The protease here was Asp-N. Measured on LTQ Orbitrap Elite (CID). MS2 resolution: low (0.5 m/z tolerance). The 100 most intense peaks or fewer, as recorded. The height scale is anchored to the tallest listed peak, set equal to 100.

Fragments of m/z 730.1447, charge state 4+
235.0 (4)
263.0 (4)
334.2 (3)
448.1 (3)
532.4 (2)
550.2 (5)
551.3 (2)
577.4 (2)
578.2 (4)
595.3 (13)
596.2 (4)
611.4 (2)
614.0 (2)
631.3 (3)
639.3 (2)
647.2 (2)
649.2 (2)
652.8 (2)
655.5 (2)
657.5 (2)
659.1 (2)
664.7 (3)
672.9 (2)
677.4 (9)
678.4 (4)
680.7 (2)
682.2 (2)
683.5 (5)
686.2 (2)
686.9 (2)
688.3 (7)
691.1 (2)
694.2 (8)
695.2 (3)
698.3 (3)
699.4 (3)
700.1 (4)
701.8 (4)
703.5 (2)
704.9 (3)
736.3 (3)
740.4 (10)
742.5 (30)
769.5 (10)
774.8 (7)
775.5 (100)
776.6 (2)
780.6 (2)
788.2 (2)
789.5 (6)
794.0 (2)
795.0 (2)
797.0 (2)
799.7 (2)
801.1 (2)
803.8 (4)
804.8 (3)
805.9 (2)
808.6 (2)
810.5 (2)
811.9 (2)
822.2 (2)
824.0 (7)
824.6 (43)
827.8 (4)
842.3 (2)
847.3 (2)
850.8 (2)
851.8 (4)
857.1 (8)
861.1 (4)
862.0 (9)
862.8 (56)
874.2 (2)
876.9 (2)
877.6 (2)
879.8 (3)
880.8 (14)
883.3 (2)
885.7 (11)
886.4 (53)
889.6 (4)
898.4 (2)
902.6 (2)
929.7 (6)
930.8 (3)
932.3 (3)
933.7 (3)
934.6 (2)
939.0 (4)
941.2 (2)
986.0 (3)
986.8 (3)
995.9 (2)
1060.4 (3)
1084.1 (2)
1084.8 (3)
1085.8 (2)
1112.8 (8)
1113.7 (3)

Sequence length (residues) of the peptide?
Residue count: 27.

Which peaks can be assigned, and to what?
263.0 is b2+, 334.2 is b3+, 448.1 is b4+, 595.3 is b5+, 596.2 is b5+ iso1, 677.4 is b6-NH3+, 678.4 is b6-NH3+ iso1, 694.2 is b6+, 695.2 is b6+ iso1, 742.5 is b14++, 769.5 is y22-H2O+++ or y22-NH3+++, 775.5 is y22+++, 824.6 is y23+++, 861.1 is y16++, 862.0 is b23+++, 986.0 is y18++, 1112.8 is y21++ or b20-H2O++

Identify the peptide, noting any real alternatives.
DFANFVGPVIHQASFNKLKKVLESAAS (confidence 99%)

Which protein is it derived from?
Probable delta-1-pyrroline-5-carboxylate dehydrogenase (SPBC24C6.04, O74766), residues 368 to 394.

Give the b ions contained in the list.
b2, b3, b4, b5, b6, b14 and b23.

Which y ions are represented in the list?
y16, y18, y22 and y23.

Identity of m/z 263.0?
Ion b2+ is the peak at m/z 263.0: the first 2 residues (DF), charge 1+.